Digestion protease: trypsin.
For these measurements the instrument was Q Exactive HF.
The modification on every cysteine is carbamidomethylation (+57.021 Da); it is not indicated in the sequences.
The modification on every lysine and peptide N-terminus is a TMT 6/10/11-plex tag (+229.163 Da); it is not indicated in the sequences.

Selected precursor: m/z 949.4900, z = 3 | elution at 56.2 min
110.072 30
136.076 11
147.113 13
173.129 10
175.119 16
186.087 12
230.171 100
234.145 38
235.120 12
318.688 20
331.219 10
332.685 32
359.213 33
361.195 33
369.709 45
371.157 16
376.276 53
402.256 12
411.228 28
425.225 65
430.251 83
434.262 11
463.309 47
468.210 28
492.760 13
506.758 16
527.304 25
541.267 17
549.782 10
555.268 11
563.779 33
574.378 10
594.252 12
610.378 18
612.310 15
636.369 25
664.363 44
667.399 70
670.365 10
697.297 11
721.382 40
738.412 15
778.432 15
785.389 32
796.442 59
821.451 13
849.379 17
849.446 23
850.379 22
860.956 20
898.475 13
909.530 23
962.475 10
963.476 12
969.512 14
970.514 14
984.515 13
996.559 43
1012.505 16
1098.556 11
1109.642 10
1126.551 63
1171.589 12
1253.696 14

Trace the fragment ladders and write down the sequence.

For precursor m/z 949.4900 and charge 3+: neutral mass 2845.448 Da.

We read the y series from the C-terminus, starting from water plus a proton (19.018):
y1 376.276: +357.258 = K(+229.16)
y2 463.309: +87.033 = S
y3 610.378: +147.069 = F
y4 667.399: +57.021 = G
y5 796.442: +129.043 = E
y6 909.530: +113.088 = L/I
y7 996.559: +87.029 = S
y8 1109.642: +113.083 = L/I
y10 1253.696: +144.054 = a gap, perhaps G + S
Final y -> MH+: 1592.76 = residues not identified by this step

We read the b series from the N-terminus, starting from a proton (1.007):
b1 359.213: +358.206 = E with the terminal +229.16
b2 430.251: +71.038 = A
b3 527.304: +97.053 = P
b4 664.363: +137.059 = H
b5 721.382: +57.019 = G
b6 849.446: +128.064 = Q
b7 1012.505: +163.059 = Y
b8 1126.551: +114.046 = N

Across the two ladders, b 1126.551 to the complement of y 1253.696: 467.22 = residues not identified by this step

Putting the steps together: EAPHGQYN[gap 467.22][gap 144.054]LSLEGFSK. This is not a full sequence. Any L could be I.

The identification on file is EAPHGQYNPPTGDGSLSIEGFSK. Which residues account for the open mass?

467.22: PPTGD, 467.202 by calculation
144.054: GS, 144.053 by calculation
Its calculated mass is 2845.429 Da, and the precursor gives 2845.448.

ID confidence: 0.99
Peak assignments: 110.072 immonium H, 136.076 immonium Y, 186.087 int GQ, 230.171 tag ion, 235.120 int PH, 331.219 a1, 332.685 b4++, 359.213 b1, 361.195 b5++, 371.157 int PTGD, 376.276 y1, 402.256 a2, 425.225 b6++, 430.251 b2, 463.309 y2, 468.210 int PPTGD, 506.758 b7++, 527.304 b3, 555.268 b8-NH3++, 563.779 b8++, 610.378 y3, 612.310 b9++, 636.369 a4, 664.363 b4, 667.399 y4, 721.382 b5, 778.432 y5-H2O, 796.442 y5, 821.451 a6, 849.446 b6, 860.956 y15++, 909.530 y6, 984.515 a7, 996.559 y7, 1012.505 b7, 1098.556 a8, 1109.642 y8, 1126.551 b8, 1253.696 y10